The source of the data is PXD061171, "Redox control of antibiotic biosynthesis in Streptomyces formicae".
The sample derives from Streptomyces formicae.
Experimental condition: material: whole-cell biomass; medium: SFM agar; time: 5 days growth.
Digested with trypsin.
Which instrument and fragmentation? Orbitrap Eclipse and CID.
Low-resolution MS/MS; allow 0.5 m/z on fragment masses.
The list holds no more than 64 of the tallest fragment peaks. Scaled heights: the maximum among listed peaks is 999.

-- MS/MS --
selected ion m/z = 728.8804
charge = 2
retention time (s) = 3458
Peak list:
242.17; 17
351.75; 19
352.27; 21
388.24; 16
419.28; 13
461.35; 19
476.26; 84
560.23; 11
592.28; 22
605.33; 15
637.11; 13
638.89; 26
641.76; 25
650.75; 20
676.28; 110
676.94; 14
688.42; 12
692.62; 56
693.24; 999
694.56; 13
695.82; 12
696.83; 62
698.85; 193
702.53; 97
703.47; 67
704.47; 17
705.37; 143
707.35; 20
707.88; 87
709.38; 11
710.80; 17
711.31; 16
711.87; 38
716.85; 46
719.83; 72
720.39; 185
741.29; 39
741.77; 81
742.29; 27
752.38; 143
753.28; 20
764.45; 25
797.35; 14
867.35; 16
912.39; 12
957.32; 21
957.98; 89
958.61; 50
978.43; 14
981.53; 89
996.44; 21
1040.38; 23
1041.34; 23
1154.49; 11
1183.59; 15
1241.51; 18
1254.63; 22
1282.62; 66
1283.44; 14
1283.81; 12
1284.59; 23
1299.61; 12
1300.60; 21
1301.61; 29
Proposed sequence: (tmtpro)-REDFEAMVR (99%)
Bonds covered: 5 of 8 | From protein: Antibiotic biosynthesis monooxygenase domain protein (KY5_6673, A0A291QJ06) | Protein positions: 68-76 | Order not fixed by the main ion series: E2-D3, F4-E5, A6-M7
Ions assigned: y(4) 476.26 | y(6) 752.38 | y(8) 996.44 | b(3) 705.37 | b(5) 981.53 | b(7) 1183.59 | b(7)++ 592.28 | b(8) 1282.62 | a(8) 1254.63 | precursor-H2O++ 719.83 | y(6) isotope 753.28 | b(8) isotope 1283.44